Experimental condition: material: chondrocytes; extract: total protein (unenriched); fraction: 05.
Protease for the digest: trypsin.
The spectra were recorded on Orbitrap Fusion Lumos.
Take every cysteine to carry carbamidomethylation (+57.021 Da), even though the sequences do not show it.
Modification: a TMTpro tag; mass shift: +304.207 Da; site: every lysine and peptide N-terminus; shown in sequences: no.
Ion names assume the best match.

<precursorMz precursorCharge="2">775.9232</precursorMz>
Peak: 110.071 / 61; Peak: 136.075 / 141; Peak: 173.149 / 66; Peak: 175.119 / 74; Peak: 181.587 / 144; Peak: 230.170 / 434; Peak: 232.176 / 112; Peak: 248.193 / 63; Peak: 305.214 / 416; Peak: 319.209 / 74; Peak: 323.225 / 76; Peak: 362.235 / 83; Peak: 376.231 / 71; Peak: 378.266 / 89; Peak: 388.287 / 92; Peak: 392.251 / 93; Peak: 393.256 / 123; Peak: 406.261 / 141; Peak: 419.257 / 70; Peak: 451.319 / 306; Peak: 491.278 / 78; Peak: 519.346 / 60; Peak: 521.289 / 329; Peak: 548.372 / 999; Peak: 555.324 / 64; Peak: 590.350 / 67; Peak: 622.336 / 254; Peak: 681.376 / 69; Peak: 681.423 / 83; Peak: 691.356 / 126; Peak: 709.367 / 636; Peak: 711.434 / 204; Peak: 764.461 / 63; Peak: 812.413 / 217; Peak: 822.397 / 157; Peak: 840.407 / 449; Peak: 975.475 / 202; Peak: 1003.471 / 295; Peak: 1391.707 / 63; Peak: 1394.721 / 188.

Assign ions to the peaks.
451.32 -> y1 | 548.37 -> y2 | 711.43 -> y3 | 406.26 -> b1 | 521.29 -> b2 | 622.34 -> b3 | 709.37 -> b4 | 840.41 -> b5 | 1003.47 -> b6 | 691.36 -> b4-H2O | 822.40 -> b5-H2O | 378.27 -> a1 | 681.38 -> a4 | 812.41 -> a5 | 975.48 -> a6 | 136.08 -> Y immonium | 305.21 -> whole tag

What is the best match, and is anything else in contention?
TDTSMYPK
P(correct): 99%

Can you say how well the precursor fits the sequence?
m/z (calc) = 775.9226; error = +0.7 ppm.